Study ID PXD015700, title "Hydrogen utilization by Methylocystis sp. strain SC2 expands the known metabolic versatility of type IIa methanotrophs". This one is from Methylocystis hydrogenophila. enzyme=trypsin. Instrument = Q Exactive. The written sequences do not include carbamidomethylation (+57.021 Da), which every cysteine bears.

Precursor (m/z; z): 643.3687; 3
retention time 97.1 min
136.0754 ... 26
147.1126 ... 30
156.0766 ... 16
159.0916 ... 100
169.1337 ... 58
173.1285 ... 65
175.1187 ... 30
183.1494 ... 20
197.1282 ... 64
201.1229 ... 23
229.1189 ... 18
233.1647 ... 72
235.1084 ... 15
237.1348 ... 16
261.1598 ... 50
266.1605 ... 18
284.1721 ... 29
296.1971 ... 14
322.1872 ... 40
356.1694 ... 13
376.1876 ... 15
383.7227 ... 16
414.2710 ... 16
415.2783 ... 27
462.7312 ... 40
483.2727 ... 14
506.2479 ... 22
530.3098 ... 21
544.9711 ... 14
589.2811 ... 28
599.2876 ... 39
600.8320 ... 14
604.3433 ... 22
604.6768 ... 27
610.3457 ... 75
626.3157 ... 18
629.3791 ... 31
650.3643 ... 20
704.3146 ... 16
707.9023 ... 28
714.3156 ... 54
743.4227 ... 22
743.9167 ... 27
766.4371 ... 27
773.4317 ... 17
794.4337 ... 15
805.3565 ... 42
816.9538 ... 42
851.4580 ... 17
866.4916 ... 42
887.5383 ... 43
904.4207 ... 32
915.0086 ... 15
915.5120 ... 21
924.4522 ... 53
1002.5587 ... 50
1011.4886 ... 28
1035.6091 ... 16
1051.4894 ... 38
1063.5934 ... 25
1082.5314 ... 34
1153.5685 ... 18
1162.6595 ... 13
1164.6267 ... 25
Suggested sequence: VPVFAHLEGIVHVFVHK
Conf.: 0.99
Alternatives: none close
Mods: none; Intensity explained: 37%; Observed mass: 1927.084 Da; Residues whose order the peaks leave open: H6-E8, G9-I10
Explained peaks:
136.0754 ... 26 (none)
147.1126 ... 30 (y1)
156.0766 ... 16 (none)
159.0916 ... 100 (none)
169.1337 ... 58 (a2)
173.1285 ... 65 (none)
175.1187 ... 30 (none)
183.1494 ... 20 (none)
197.1282 ... 64 (b2)
201.1229 ... 23 (none)
229.1189 ... 18 (none)
233.1647 ... 72 (none)
235.1084 ... 15 (none)
237.1348 ... 16 (none)
261.1598 ... 50 (none)
266.1605 ... 18 (y2-H2O)
284.1721 ... 29 (y2)
296.1971 ... 14 (b3)
322.1872 ... 40 (int AHL)
356.1694 ... 13 (int FAH)
376.1876 ... 15 (none)
383.7227 ... 16 (y6(2+))
414.2710 ... 16 (none)
415.2783 ... 27 (none)
462.7312 ... 40 (none)
483.2727 ... 14 (int VHVF)
506.2479 ... 22 (none)
530.3098 ... 21 (y4)
544.9711 ... 14 (y14(3+))
589.2811 ... 28 (none)
599.2876 ... 39 (none)
600.8320 ... 14 (none)
604.3433 ... 22 (none)
604.6768 ... 27 (none)
610.3457 ... 75 (y16(3+))
626.3157 ... 18 (none)
629.3791 ... 31 (y5)
650.3643 ... 20 (b12(2+))
704.3146 ... 16 (none)
707.9023 ... 28 (y12(2+))
714.3156 ... 54 (none)
743.4227 ... 22 (y13(2+))
743.9167 ... 27 (none)
766.4371 ... 27 (y6)
773.4317 ... 17 (b14(2+))
794.4337 ... 15 (none)
805.3565 ... 42 (none)
816.9538 ... 42 (y14(2+))
851.4580 ... 17 (none)
866.4916 ... 42 (y15(2+))
887.5383 ... 43 (none)
904.4207 ... 32 (none)
915.0086 ... 15 (y16(2+))
915.5120 ... 21 (y16(2+) 13C)
924.4522 ... 53 (none)
1002.5587 ... 50 (none)
1011.4886 ... 28 (none)
1035.6091 ... 16 (y9)
1051.4894 ... 38 (none)
1063.5934 ... 25 (b10)
1082.5314 ... 34 (none)
1153.5685 ... 18 (none)
1162.6595 ... 13 (b11)
1164.6267 ... 25 (none)